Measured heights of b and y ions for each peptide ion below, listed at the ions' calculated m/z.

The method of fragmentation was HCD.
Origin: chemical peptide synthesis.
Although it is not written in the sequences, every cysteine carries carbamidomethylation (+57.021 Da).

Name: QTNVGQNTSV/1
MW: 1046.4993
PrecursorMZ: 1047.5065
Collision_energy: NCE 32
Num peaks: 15
205.1183 10 y2
230.1135 82 b2
306.1660 6 y3
344.1565 100 b3
420.2089 15 y4
443.2249 66 b4
500.2463 54 b5
548.2675 15 y5
605.2889 16 y6
628.3049 30 b6
704.3574 19 y7
742.3478 15 b7
818.4003 9 y8
843.3955 12 b8
930.4276 18 b9

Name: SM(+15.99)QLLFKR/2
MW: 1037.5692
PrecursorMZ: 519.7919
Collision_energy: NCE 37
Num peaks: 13
175.1190 55 y1
235.0747 34 b2
282.1868 2 y4++
303.2139 17 y2
338.7289 2 y5++
363.1333 27 b3
402.7581 5 y6++
450.2823 47 y3
476.2173 6 b4
476.2758 5 y7++
563.3664 81 y4
676.4504 75 y5
804.5090 100 y6

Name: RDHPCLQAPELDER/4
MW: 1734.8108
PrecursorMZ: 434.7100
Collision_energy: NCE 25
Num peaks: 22
175.1190 8 y1
266.6399 5 y4++
272.1353 4 b2
303.1450 6 b7+++
304.1616 38 y2
326.8240 1 b8+++
333.6425 14 b5++
379.6876 29 y6++
390.1845 20 b6++
409.1942 20 b3
419.1885 31 y3
454.2138 100 b7++
489.7323 86 b8++
532.2725 43 y4
538.2587 2 b9++
602.7800 16 b10++
661.3151 21 y5
666.2776 3 b5
758.3679 20 y6
779.3617 7 b6
907.4203 3 b7
978.4574 4 b8

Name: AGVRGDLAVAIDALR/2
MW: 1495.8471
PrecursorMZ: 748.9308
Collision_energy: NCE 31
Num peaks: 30
175.1190 41 y1
228.1343 3 b3
288.2030 3 y2
359.2401 100 y3
384.2354 15 b4
420.2403 6 b9++
441.2568 1 b5
455.7589 9 b10++
474.2671 7 y4
512.3009 4 b11++
556.2838 39 b6
569.8144 9 b12++
587.3511 5 y5
605.3329 2 b13++
635.3673 4 y12++
658.3882 13 y6
669.3679 5 b7
684.9016 3 y13++
713.4122 2 y14++
757.4567 12 y7
828.4938 16 y8
839.4734 12 b9
910.5105 14 b10
941.5778 31 y9
1023.5945 7 b11
1056.6047 6 y10
1113.6262 21 y11
1138.6215 60 b12
1209.6586 8 b13
1322.7427 13 b14